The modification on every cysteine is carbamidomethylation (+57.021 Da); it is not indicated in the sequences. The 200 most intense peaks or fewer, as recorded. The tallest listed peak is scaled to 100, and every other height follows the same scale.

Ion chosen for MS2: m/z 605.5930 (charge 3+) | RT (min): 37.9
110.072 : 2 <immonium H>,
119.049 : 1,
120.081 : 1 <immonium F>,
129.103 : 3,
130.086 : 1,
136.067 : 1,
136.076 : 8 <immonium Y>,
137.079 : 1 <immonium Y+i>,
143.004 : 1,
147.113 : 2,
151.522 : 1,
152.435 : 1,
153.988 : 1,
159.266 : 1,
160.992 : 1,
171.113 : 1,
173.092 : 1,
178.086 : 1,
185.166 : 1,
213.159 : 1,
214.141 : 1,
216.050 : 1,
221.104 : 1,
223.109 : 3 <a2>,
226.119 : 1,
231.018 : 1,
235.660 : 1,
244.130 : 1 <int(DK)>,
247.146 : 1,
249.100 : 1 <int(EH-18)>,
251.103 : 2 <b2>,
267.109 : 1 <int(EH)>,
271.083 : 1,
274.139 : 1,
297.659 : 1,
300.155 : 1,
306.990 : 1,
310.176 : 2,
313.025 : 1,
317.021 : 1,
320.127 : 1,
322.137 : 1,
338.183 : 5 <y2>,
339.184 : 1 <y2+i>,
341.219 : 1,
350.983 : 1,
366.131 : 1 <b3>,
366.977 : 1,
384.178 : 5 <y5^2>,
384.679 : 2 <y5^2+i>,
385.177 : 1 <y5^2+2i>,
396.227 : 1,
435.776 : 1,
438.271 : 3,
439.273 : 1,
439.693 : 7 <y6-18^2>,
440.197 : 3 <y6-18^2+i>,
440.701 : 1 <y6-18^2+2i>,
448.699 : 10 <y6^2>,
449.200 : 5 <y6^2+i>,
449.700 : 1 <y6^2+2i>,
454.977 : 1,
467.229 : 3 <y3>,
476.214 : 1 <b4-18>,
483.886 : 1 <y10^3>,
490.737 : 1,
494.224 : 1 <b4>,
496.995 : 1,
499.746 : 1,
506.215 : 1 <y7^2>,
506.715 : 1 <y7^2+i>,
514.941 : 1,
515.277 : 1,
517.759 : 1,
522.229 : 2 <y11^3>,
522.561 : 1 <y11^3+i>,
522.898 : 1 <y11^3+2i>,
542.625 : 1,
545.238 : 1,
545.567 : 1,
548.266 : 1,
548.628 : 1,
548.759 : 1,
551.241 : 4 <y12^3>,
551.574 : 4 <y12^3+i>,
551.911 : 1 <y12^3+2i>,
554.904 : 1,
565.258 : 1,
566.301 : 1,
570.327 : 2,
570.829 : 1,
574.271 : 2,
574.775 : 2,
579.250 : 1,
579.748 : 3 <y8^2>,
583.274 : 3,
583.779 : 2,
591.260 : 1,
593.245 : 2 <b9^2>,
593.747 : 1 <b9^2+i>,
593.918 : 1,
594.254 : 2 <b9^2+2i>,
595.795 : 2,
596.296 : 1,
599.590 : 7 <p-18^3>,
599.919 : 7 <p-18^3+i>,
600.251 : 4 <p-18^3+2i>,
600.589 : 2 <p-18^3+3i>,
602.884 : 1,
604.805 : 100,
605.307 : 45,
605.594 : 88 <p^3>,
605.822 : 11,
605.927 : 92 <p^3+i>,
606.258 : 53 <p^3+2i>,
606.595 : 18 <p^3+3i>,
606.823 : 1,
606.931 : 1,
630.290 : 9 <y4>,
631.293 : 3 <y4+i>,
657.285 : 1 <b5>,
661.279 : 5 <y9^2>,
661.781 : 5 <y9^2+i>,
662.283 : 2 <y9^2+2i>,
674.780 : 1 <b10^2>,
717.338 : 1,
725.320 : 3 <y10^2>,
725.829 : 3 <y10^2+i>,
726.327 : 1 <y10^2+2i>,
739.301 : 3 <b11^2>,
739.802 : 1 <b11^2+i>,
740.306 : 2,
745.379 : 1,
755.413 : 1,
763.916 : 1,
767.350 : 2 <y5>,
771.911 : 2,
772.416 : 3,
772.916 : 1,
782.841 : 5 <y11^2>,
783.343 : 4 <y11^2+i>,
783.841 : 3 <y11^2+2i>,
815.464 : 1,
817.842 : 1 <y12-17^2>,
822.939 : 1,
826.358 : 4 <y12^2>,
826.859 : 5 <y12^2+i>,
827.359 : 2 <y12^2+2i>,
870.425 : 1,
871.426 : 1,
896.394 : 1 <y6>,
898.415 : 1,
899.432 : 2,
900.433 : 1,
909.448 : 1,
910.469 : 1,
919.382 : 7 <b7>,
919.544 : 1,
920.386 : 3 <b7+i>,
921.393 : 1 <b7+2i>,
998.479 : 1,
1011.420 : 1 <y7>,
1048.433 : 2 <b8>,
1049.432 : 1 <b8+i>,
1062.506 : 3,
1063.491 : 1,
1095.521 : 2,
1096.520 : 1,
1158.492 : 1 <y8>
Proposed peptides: {"YSDKYFDEHYEYR": "99%"}
Modifications: none; Molecular formula: C84H107N19O27; Calculated mass: 1813.7584 Da; Bonds covered: 11 of 12; Protein: Cyclin-dependent kinases regulatory subunit 2 (CKS2, P33552); Species: Homo sapiens; Observed mass: 1813.757 Da; Residues the ladder does not order: Y12-R13

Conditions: Species sampled: Homo sapiens. The experiment used HCD for fragmentation.